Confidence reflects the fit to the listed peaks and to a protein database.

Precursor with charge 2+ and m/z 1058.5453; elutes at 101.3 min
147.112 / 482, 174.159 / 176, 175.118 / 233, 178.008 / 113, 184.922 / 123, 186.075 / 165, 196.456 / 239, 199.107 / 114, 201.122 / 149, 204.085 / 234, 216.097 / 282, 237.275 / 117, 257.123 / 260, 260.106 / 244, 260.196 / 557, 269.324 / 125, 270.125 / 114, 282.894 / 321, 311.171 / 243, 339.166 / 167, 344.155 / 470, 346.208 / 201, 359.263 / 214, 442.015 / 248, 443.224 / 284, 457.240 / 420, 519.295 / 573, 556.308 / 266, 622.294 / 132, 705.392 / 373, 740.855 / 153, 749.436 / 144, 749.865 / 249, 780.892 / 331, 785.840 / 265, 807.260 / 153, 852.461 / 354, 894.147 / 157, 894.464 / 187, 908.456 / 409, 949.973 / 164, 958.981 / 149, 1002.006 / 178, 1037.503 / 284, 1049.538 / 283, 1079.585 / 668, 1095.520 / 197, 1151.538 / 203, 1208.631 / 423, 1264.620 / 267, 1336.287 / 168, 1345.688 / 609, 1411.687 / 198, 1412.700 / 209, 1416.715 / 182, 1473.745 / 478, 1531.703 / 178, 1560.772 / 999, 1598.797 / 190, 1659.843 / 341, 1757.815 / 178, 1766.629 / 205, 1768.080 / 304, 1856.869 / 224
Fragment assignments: 147.11 [y1], 260.20 [y2], 359.26 [y3], 519.30 [y4], 705.39 [y6], 852.46 [y7], 1079.59 [y10], 1208.63 [y11], 1345.69 [y12], 1416.72 [y13], 1473.75 [y14], 1560.77 [y15], 780.89 [y15++], 1659.84 [y16], 894.46 [y17++], 1002.01 [y19++], 201.12 [b2], 457.24 [b4], 556.31 [b5], 908.46 [b9], 1037.50 [b10], 1151.54 [b12], 1264.62 [b13], 1411.69 [b14], 749.87 [b15++], 1757.82 [b17], 1856.87 [b18], 949.97 [y18-NH3++], 311.17 [b3-H2O], 740.86 [b15-H2O++], 1049.54 [precursor-H2O++], 216.10 [SQ internal], 257.12 [QQ internal], 260.11 [VC[Carbamidomethyl] internal], 344.16 [SQQ internal], 443.22 [SQQV internal], 1412.70 [b14 iso1]
Leading candidate: ISQQVSGAHEGGIFSVC[Carbamidomethyl]VLK
How sure: 0.99
Competing matches: none close
Precursor mass error: -1.1 ppm | Backbone bonds with an ion: 18 of 19 | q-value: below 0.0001 | Protein match: EMAP like 2 (EML2, A0A671WED7) | Residues: 435-454 | Protein's organism: Sparus aurata | Neutral mass: 2115.076 Da | Order taken from the database: none

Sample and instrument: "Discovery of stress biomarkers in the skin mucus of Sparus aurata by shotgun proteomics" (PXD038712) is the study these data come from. Species: Sparus aurata. The proteins underwent trypsin digestion. Mass spectrometer used: Q Exactive.